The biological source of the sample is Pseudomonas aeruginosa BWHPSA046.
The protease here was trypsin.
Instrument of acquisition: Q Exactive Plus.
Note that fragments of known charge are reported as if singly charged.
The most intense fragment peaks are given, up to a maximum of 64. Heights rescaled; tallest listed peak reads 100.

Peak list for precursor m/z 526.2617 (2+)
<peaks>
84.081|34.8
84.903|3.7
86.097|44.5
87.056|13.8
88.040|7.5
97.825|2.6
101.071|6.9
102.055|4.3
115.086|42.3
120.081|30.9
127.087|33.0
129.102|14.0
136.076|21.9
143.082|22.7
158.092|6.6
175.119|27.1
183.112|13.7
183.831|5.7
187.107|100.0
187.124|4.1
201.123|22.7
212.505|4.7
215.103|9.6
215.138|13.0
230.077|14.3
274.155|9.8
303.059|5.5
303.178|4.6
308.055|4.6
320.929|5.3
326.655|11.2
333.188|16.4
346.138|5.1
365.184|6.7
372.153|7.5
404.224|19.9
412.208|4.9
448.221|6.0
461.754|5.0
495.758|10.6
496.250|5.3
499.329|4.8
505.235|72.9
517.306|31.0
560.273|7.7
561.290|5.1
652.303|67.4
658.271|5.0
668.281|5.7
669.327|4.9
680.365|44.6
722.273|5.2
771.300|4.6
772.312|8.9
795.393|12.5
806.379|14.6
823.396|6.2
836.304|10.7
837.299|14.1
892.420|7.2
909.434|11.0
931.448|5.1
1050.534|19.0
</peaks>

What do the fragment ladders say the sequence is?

A neutral mass of 1050.509 Da follows from the precursor at m/z 526.2617 with charge 2+.

The y ladder begins at 19.018 (water plus a proton) and is read from the C-terminus:
y1 175.119: +156.101 = R
y2 303.178: +128.059 = Q
y3 404.224: +101.046 = T
y4 517.306: +113.082 = L/I
y5 680.365: +163.059 = Y
y6 795.393: +115.028 = D
y7 909.434: +114.041 = N
Remaining mass between the last y ion and MH+: 142.08 = a gap consistent with A + A

Start at 1.007 (a proton) and follow the b series from the N-terminus:
b2 143.082: +142.075 = a gap consistent with A + A
b4 372.153: +229.071 = perhaps D + N (order unknown)

Sequence with mass gaps: (142.075 Da)NDYLTQR. Read L as L or I.

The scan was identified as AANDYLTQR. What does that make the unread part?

The gap of 142.075 is AA, calculated 142.074.
Whole peptide: calculated 1050.509 Da, measured 1050.509.

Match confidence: confident, 99%
Identified fragments: 86.10 = imm. L/I, 87.06 = imm. N, 88.04 = imm. D, 101.07 = imm. Q, 115.09 = a(2), 136.08 = imm. Y, 143.08 = b(2), 158.09 = y(1)-NH3, 175.12 = y(1), 303.18 = y(2), 372.15 = b(4), 404.22 = y(3), 517.31 = y(4), 680.37 = y(5), 795.39 = y(6), 892.42 = y(7)-NH3, 909.43 = y(7)